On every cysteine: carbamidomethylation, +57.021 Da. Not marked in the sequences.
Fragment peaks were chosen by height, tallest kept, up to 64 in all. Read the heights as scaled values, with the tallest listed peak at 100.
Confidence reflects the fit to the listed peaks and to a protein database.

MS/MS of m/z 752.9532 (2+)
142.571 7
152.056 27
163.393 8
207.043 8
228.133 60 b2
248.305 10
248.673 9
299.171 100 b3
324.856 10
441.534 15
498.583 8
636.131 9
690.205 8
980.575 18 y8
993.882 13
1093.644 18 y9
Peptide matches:
1. INAILTTYEILLK [0.90]
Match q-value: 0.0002 | From protein: Chromodomain-helicase-DNA-binding protein 1 (chd-1, O17909) | Location: 510-522 | Protein's organism: Caenorhabditis elegans | Residues the ladder does not order: I1-N2, T6-K13

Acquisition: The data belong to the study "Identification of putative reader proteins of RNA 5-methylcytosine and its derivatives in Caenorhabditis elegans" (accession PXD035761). Species of origin: Caenorhabditis elegans. Sample conditions: material: whole worm lysate, RNA bait pulldown; time: gravid adult; medium: NGM plates with E. coli HB101. Cleavage enzyme: trypsin. These spectra were measured on Q Exactive. The software merged each recognised isotope cluster into one peak at charge 1.